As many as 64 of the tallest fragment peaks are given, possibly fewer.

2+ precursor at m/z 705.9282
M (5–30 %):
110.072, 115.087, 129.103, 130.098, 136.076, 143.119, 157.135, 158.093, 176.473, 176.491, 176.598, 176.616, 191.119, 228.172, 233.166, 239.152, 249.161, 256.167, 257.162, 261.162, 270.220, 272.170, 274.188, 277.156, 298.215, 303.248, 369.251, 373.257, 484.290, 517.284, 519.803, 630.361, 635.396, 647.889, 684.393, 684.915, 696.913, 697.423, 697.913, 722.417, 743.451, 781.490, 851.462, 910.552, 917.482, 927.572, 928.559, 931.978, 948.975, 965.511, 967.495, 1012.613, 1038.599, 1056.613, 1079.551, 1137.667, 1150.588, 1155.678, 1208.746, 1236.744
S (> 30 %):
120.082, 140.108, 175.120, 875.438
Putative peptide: VRVEK(+56.03)LQEVVR 90%
Modifications: propionylation on K5; Precursor error: +4.5 ppm; Backbone bonds with an ion: 8 of 10; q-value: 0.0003; Protein match: Vacuolar protein sorting-associated protein 37C (VPS37C, A5D8V6); Species: Homo sapiens; Precursor neutral mass: 1409.842 Da; Residues whose order the peaks leave open: V1-R2, Q7-E8
Marked peaks: y1-NH3 158.093, y1 175.120, b2-NH3 239.152, y2-NH3 257.162, y2 274.188, y3 373.257, b4 484.290, b8²⁺ 519.803, y5 630.361, y10-NH3²⁺ 647.889, precursor-NH3²⁺ 697.423, y6 743.451, b6 781.490, y7 927.572, b8 1038.599, y8 1056.613, b9 1137.667, y9 1155.678, a10 1208.746, b10 1236.744

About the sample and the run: Species of origin: Homo sapiens. Recorded for this sample: strain: U2OS; material: cells (histone gel bands from total extract). The peptides come from proteins digested with trypsin. Instrument: Q Exactive HF (fragmentation by HCD).